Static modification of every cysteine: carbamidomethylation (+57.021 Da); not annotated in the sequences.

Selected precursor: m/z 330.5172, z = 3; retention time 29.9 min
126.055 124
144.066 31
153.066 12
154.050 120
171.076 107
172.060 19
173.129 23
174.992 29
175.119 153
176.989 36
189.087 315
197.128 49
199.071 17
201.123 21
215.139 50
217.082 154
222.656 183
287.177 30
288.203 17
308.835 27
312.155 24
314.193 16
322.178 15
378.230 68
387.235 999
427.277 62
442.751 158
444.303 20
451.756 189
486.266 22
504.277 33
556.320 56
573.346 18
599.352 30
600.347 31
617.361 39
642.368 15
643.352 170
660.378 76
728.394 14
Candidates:
- SEISELRR, probability 90%
Mods: none
Formula: C40H72N14O15
Calculated mass: 988.5302 Da
Precursor mass error: -0.4 ppm
Matched intensity: 79%
Stretches of unproven order: L6-R7
Marked peaks:
mz,ion
173.129,int IS-CO
175.119,y1
189.087,a2
199.071,b2-H2O
201.123,int IS
217.082,b2
222.656,y3^2+
287.177,y4^2+
312.155,b3-H2O
314.193,y2-NH3
322.178,y5-NH3^2+
378.230,y6-H2O^2+
387.235,y6^2+
427.277,y3-NH3
442.751,y7-H2O^2+
444.303,y3
451.756,y7^2+
486.266,int SELR
556.320,y4-NH3
573.346,y4
642.368,y5-H2O
643.352,y5-NH3
660.378,y5

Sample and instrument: Digested with trypsin. Note that the instrument was Q Exactive HF.